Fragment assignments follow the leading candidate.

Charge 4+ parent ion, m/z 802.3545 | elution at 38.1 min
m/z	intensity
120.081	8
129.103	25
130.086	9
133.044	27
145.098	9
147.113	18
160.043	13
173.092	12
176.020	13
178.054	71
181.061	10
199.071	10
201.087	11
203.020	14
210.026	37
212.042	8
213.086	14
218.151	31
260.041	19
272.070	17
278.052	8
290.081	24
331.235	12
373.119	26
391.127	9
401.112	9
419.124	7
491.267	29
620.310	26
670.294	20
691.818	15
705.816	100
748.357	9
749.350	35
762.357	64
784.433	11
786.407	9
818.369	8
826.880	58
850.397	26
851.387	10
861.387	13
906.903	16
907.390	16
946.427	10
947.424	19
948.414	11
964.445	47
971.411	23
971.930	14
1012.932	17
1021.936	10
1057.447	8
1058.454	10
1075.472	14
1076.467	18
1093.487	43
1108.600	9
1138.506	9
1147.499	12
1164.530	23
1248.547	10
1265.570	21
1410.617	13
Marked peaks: 147.113 is y1; 218.151 is y2; 331.235 is y3; 491.267 is y4; 620.310 is y5; 749.350 is y6; 850.397 is y7; 964.445 is y8; 1093.487 is y9; 1164.530 is y10; 1265.570 is y11; 1138.506 is b9; 670.294 is b12^2+; 1410.617 is b13; 705.816 is b13^2+; 762.357 is b14^2+; 826.880 is b15^2+; 906.903 is b16^2+; 971.411 is b17^2+; 1021.936 is b18^2+; 1057.447 is b19^2+; 129.103 is y1-H2O; 130.086 is y1-NH3; 946.427 is y8-H2O; 947.424 is y8-NH3; 1075.472 is y9-H2O; 1076.467 is y9-NH3; 1147.499 is y10-NH3; 1248.547 is y11-NH3; 818.369 is b15-NH3^2+; 1012.932 is b18-H2O^2+; 145.098 is TA-CO internal; 173.092 is TA internal; 201.087 is AE internal; 272.070 is EC(+57.02)-H2O internal; 290.081 is EC(+57.02) internal; 373.119 is C(+57.02)ET-H2O internal; 391.127 is C(+57.02)ET internal; 401.112 is EC(+57.02)E-H2O internal; 419.124 is EC(+57.02)E internal; 120.081 is immonium F; 133.044 is immonium C(cam)
Possible identities: {"TKC(+57.02)DRWSGFSGGAIEC(+57.02)ETAENTEEC(+57.02)IAK": "almost certain, 99%"}
Modifications: carbamidomethylation on C3, carbamidomethylation on C16 and carbamidomethylation on C25; Formula: C131H204N38O50S3; Theoretical neutral mass: 3205.3751 Da; Share of listed intensity explained: 73%; Cleavages seen: 17 of 27; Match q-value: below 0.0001; Protein's organism: Bos taurus; Neutral mass: 3205.389 Da; Stretches of unproven order: T1-F9, S10-G12

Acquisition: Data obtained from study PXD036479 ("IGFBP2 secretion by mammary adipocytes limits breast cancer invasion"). Organism of origin: Homo sapiens. Sample conditions: material: conditioned medium; extract: GFP-trap immunoprecipitation after DTBP cross-linking. The proteins had been digested by trypsin. Data were collected with HCD fragmentation on Q Exactive HF.